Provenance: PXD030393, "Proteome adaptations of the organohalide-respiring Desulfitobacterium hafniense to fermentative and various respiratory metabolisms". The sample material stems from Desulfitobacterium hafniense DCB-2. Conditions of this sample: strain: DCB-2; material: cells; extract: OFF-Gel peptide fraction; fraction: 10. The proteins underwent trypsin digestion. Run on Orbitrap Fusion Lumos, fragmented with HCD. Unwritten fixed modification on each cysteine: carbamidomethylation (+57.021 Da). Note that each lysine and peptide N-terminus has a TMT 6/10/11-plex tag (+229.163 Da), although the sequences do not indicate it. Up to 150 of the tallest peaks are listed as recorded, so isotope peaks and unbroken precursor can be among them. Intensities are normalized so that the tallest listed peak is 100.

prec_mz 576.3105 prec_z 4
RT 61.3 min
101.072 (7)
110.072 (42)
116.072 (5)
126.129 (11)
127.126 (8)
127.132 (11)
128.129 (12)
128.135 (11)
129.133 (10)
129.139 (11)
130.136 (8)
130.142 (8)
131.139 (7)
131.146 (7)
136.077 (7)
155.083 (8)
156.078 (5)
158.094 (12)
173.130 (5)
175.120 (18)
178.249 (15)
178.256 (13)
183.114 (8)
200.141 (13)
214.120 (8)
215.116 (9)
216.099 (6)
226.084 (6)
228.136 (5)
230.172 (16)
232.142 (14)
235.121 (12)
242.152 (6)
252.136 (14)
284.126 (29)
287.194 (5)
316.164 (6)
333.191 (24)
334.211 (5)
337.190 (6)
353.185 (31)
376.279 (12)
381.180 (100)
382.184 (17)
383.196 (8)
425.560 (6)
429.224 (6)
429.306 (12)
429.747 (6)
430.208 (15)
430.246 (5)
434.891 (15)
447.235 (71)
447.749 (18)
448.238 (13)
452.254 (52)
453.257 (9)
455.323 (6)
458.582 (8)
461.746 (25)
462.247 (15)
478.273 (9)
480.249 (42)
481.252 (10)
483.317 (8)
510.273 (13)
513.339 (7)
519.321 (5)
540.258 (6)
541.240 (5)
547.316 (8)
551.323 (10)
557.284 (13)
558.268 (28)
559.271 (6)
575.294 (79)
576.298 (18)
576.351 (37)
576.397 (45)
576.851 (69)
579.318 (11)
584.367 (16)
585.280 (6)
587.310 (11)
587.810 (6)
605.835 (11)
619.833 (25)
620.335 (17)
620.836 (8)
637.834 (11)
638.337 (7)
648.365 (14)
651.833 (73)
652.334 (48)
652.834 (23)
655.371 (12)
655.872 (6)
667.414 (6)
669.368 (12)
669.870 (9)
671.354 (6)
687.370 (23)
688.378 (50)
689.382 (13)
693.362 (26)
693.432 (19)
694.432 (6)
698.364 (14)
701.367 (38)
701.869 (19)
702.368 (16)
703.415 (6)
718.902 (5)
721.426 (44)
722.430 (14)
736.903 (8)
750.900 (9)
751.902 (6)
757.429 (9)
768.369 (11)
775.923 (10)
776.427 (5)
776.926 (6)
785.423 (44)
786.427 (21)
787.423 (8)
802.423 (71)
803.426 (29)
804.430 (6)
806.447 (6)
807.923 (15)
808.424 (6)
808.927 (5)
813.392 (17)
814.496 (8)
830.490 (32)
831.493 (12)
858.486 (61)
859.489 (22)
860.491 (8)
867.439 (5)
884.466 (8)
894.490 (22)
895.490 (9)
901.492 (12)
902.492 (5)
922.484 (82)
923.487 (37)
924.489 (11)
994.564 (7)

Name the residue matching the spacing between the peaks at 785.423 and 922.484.
That is a gap of 137.061, so it matches histidine (H) (residue mass 137.059).

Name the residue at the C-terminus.
Arginine (R)

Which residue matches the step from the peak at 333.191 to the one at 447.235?
The two peaks differ by 114.044; this matches asparagine (N), residue mass 114.043.

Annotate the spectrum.
101.072 imm. Q; 110.072 imm. H; 126.129 reporter; 127.126 reporter; 127.132 reporter; 128.129 reporter; 128.135 reporter; 129.133 reporter; 129.139 reporter; 130.136 reporter; 130.142 reporter; 131.139 reporter; 131.146 reporter; 155.083 PG internal; 158.094 y1-NH3; 175.120 y1; 200.141 NL-CO internal; 214.120 VN internal; 215.116 y2-NH3; 216.099 NT internal; 228.136 NL internal; 230.172 tag ion; 232.142 y2; 235.121 HP internal; 242.152 LQ internal; 252.136 PPG internal; 284.126 PGE internal; 287.194 b1; 316.164 y3-NH3; 333.191 y3; 381.180 PPGE internal; 382.184 PPGE internal isotope; 383.196 PGEV internal; 429.224 y4-H2O; 430.208 y4-NH3; 434.891 b10 3+; 447.235 y4; 448.238 y4 isotope; 461.746 b6 2+; 462.247 b6 2+ isotope; 480.249 PPGEV internal; 481.252 PPGEV internal isotope; 483.317 b3-CH4SO; 510.273 b7 2+; 519.321 a3; 547.316 b3; 557.284 y5-H2O; 558.268 y5-NH3; 559.271 y5-NH3 isotope; 579.318 PPGEVV internal; 584.367 b4-CH4SO; 587.310 b9 2+; 587.810 b9 2+ isotope; 648.365 b4; 651.833 b10 2+; 652.334 b10 2+ isotope; 652.834 b10 2+ 2nd isotope; 671.354 y6-NH3; 688.378 y6; 689.382 y6 isotope; 701.367 b11 2+; 701.869 b11 2+ isotope; 702.368 b11 2+ 2nd isotope; 721.426 b5-CH4SO; 722.430 b5-CH4SO isotope; 750.900 b12 2+; 757.429 a5; 785.423 b5; 786.427 b5 isotope; 802.423 y7; 803.426 y7 isotope; 804.430 y7 2nd isotope; 807.923 b13 2+; 808.424 b13 2+ isotope; 808.927 b13 2+ 2nd isotope; 858.486 b6-CH4SO; 859.489 b6-CH4SO isotope; 860.491 b6-CH4SO 2nd isotope; 884.466 y8-NH3; 894.490 a6; 895.490 a6 isotope; 901.492 y8; 902.492 y8 isotope; 922.484 b6; 923.487 b6 isotope; 924.489 b6 2nd isotope

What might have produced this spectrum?
- GM[Oxidation]ITHHPPGEVVNLQNTGR [confident]

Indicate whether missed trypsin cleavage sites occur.
No site was missed.

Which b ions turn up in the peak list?
b1, b3, b4, b5, b6, b7, b9, b10, b11, b12 and b13.

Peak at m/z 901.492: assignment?
The signal at m/z 901.492 is annotated y8: the last 8 residues (VNLQNTGR), charge 1+.

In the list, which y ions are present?
y1, y2, y3, y4, y6, y7 and y8.